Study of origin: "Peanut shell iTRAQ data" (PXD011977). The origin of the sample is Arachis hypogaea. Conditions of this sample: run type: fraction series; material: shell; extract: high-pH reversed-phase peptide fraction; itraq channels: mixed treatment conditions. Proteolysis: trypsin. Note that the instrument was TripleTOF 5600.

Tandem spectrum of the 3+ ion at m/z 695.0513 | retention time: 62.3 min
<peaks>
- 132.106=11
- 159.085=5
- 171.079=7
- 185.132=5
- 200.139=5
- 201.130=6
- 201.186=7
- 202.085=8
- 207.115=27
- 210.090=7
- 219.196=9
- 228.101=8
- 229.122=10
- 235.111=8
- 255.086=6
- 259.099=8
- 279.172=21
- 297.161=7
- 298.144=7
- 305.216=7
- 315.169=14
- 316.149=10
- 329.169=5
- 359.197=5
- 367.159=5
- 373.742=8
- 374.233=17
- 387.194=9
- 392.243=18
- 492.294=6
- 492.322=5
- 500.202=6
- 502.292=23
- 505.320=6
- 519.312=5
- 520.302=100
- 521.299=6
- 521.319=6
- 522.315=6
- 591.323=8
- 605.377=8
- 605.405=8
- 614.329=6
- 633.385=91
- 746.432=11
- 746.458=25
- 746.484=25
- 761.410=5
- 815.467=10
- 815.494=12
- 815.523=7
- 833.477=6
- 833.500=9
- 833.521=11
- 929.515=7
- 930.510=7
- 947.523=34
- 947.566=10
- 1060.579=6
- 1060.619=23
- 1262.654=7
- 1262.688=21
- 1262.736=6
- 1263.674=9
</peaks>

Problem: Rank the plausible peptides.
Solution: (itraq8)-SQILSNLSDLALGTSFL
Match confidence: confident

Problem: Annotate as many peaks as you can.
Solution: y2 at 279.172, int. LSD at 316.149, b1 at 392.243, b2-H2O at 502.292, b2 at 520.302, b3 at 633.385, b5-H2O at 815.494, b5 at 833.500, b6-NH3 at 930.510, b7 at 1060.619, b9 at 1262.688

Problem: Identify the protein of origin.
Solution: Cleavage and polyadenylation specificity factor 160 kDa subunit (Ahy_B05g074157, A0A444YY22), residues 1442 to 1458 (shared; other genes: 1).